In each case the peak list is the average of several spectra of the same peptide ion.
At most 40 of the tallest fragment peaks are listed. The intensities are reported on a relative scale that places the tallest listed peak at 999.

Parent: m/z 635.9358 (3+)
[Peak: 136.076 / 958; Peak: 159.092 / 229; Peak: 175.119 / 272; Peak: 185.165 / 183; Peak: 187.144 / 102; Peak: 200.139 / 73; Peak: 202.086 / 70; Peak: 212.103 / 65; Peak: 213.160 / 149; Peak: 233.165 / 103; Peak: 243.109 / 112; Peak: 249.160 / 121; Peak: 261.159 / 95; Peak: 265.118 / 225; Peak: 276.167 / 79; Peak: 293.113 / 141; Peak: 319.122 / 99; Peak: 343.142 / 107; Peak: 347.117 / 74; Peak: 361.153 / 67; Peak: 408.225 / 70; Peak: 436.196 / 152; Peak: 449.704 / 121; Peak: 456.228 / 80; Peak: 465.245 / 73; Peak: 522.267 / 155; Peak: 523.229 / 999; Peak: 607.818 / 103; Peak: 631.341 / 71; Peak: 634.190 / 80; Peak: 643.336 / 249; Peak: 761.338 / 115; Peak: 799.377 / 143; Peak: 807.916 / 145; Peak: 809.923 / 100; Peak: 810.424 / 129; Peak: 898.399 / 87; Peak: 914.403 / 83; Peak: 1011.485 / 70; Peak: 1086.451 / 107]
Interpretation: MGATIC(cam)WGDDYISC(cam)TR
Estimated confidence: 99%
Calculated mass: 1904.7855 Da
Explained intensity: 53%
From protein: 3-phosphoshikimate 1-carboxyvinyltransferase (aroA, P0A6D3)
Organism: Escherichia coli
Order not shown by the fragments: M1-T4, I5-W7, G8-D9, Y11-I12
Peak identities: 136.076: Imm-Y; 159.092: Imm-W; 175.119: y1; 276.167: y2; 319.122: int. C(cam)W-CO; 343.142: b4-H2O; 347.117: int. C(cam)W; 361.153: b4; 436.196: y3; 456.228: b5-H2O; 523.229: y4; 799.377: y6; 914.403: y7; 1086.451: y9

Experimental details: The biological source of the sample is Escherichia coli. Fragmented by HCD.